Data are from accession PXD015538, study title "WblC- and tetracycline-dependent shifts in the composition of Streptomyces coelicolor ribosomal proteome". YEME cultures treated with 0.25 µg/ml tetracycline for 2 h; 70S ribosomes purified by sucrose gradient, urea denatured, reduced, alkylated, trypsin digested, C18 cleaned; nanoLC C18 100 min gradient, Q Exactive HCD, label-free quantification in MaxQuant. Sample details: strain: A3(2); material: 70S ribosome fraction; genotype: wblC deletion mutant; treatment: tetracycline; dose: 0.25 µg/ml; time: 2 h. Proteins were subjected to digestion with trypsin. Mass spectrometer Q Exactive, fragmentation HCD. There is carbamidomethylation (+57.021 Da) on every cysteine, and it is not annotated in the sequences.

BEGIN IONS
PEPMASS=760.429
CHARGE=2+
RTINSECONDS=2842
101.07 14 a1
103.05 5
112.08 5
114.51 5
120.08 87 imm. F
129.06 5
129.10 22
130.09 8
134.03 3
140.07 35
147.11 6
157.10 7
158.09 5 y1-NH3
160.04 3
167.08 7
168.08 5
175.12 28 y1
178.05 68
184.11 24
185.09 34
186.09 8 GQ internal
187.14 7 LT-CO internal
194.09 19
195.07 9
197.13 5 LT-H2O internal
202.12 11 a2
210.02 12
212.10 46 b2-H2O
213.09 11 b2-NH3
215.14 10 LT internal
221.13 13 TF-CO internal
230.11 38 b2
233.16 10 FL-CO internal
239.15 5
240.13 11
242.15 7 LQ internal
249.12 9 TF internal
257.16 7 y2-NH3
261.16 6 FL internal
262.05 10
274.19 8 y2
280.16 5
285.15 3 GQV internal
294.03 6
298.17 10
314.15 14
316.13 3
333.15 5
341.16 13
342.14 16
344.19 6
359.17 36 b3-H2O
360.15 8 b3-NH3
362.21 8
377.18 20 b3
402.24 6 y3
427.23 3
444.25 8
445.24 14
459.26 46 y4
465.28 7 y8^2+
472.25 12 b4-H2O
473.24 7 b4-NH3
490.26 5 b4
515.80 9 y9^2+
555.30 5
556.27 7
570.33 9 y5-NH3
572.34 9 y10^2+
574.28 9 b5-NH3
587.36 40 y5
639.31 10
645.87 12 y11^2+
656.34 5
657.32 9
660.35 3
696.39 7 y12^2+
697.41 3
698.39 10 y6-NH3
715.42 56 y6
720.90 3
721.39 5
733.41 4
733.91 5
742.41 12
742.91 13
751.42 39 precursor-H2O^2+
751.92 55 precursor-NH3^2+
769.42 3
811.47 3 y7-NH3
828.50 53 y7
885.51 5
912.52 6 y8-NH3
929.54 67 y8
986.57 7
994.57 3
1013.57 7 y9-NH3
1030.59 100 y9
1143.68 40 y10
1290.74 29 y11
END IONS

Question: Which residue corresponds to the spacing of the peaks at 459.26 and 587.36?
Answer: With a residue mass of 128.09, lysine (K) matches the gap of 128.10.

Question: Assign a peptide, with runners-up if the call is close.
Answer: QTFLTTLQKGQVR
Assignment confidence: 99%

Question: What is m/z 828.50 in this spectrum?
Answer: mz=828.50; ion=y7; description=the last 7 residues (LQKGQVR), charge 1+

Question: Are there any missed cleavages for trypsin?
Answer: 1; cleavage was missed after K9.